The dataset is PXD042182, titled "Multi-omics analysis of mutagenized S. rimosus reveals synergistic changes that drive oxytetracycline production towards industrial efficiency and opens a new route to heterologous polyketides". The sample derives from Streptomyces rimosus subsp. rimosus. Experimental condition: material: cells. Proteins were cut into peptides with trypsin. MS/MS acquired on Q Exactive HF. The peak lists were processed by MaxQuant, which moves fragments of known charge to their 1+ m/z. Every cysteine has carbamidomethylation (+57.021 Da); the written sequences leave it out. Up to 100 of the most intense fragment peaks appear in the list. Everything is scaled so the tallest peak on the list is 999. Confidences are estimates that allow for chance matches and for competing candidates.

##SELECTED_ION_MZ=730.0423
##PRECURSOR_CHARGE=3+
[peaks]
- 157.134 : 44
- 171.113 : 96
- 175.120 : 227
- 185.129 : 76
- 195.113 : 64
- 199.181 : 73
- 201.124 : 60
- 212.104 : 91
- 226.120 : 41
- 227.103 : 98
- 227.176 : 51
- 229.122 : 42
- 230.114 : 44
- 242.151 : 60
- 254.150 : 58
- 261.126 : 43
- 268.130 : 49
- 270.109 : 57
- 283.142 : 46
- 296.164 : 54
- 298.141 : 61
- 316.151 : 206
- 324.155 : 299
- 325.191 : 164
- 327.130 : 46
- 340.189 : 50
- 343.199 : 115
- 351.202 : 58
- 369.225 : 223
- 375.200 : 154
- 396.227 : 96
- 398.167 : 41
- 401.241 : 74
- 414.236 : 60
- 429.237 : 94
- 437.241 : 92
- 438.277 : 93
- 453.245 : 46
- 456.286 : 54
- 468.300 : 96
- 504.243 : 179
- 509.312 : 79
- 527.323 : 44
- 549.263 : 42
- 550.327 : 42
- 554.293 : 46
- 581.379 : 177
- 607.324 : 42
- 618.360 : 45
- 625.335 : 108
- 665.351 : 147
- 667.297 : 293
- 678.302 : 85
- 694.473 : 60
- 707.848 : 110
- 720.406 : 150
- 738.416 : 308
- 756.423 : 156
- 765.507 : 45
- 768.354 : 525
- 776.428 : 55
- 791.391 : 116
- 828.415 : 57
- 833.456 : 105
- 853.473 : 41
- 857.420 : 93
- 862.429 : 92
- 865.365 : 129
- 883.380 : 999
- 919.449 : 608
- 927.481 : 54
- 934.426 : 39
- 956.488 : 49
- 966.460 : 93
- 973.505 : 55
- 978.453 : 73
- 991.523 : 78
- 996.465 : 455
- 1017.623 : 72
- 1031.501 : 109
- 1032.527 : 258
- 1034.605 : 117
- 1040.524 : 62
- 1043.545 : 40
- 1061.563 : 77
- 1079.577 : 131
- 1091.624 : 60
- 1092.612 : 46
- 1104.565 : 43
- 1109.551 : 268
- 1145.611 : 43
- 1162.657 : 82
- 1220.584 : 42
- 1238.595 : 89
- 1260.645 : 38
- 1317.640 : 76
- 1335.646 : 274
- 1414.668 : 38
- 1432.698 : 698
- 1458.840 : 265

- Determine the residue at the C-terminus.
  R = arginine.

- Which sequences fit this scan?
  LGATIAGTAPPELLDTYEAER (confidence 0.99)

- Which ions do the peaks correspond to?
  y7 (883.380) | y12 (1432.698) | y6 (768.354) | y8 (996.465) | b9-H2O (738.416) | internal-PPE (324.155) | y11 (1335.646) | y9 (1109.551) | y1 (175.120) | y4 (504.243) | b4-H2O (325.191) | b9 (756.423) | y3 (375.200) | internal-PPELLD (665.351) | b12 (1079.577) | y7-H2O (865.365) | b4 (343.199) | y12-H2O^2 (707.848) | internal-PE (227.103) | b2 (171.113) | b5-H2O (438.277) | internal-PPEL (437.241) | internal-GAT-H2O (212.104) | y10 (1238.595) | b6-H2O (509.312) | b12-H2O (1061.563) | internal-IA (185.129) | y11-H2O (1317.640) | y8-H2O (978.453) | internal-LL-CO (199.181) | internal-PP (195.113) | b3 (242.151) | b5 (456.286) | internal-LL (227.176) | internal-PEL (340.189) | internal-IA-CO (157.134) | internal-GAT (230.114) | b6 (527.323) | y10-H2O (1220.584) | internal-PPELL (550.327) | b10 (853.473)

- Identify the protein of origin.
  Pentachlorophenol 4-monooxygenase (pcpB4, A0ABY3YST9), residues 315 to 335.